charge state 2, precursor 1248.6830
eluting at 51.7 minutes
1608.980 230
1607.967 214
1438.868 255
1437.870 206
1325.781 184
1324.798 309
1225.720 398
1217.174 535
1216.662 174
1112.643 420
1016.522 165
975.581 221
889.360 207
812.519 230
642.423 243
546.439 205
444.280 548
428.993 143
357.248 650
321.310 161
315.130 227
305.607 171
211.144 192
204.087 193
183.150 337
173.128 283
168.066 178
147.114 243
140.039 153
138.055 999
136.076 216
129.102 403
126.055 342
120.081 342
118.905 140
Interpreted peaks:
147.114,y1 +K
357.248,y3 +PL
444.280,y4 +S
642.423,y6 +VV
812.519,y8 +GL
975.581,y9 +Y
1112.643,y10 +H
1225.720,y11 +L
1324.798,y12 +V
1437.870,y13 +L
1607.967,y15 +GL
889.360,b9
129.102,y1-H2O
183.150,internal PL-CO
211.144,internal PL
315.130,internal GDAA
136.076,Y immonium
1438.868,y13 iso1
1608.980,y15 iso1
Shortlist:
  AIGDAAM(+15.99)QDGLLVLHYGLVVSPLK: 90%
Calculated mass: 2495.3458 Da
Share of listed intensity explained: 57%
Cleavages seen: 11 of 23
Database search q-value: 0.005
From protein: Polycomb group RING finger protein 6 (PCGF6, Q9BYE7)
Measured neutral mass: 2495.351 Da

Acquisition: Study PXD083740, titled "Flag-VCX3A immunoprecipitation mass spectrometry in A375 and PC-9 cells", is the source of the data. The sample was taken from Homo sapiens. Sample conditions: material: nuclear extract; genotype: doxycycline-inducible 3xFlag-VCX3A; extract: anti-Flag immunoprecipitate. Proteolysis was carried out with trypsin. Mass spectrometer Q Exactive HF, fragmentation HCD.